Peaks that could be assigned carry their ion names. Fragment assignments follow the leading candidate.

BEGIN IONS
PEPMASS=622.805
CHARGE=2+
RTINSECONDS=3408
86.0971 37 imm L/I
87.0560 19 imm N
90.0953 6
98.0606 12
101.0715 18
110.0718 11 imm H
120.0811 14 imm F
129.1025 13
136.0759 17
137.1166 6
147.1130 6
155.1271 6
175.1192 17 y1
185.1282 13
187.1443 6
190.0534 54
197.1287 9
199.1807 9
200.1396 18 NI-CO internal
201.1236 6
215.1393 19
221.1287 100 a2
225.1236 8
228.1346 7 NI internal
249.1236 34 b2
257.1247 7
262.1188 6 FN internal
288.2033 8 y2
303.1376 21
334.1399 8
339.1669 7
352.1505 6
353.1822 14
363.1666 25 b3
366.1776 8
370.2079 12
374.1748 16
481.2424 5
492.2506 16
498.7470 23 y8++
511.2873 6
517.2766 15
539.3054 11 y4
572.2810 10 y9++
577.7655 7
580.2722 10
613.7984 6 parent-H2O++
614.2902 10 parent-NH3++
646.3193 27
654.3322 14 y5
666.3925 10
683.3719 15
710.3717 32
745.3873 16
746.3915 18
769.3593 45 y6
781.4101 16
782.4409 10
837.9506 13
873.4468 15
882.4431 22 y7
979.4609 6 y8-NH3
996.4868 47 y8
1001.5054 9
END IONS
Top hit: TFNIDDNHLR [0.99]
Modified residues: none; Monoisotopic mass: 1243.5945 Da; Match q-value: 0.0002; Species: Drosophila melanogaster; Neutral mass: 1243.595 Da

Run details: Derived from Drosophila melanogaster. Recorded for this sample: strain: S2R+; material: cells; silac mix: Hakai knockdown (heavy) vs lacZ control knockdown (light), forward. Proteolysis: trypsin. The instrument in this experiment was Q Exactive Plus; ions were fragmented by HCD.